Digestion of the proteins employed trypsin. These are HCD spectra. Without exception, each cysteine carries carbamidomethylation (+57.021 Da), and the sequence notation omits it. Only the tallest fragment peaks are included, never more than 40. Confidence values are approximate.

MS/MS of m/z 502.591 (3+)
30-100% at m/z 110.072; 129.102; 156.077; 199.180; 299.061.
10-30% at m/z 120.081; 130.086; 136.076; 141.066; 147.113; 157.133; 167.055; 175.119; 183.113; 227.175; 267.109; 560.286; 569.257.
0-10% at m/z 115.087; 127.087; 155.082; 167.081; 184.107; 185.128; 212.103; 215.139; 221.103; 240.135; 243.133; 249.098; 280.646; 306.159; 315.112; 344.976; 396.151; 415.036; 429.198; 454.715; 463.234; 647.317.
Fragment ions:
mz,ion
156.08,y1 +H
454.72,y7²⁺
227.18,b2 +IL
267.11,y2-NH3
199.18,a2
396.15,int(EEH)
110.07,immonium H
Rank 1: ILLEEHEKETQH, 40% / anything else, 60%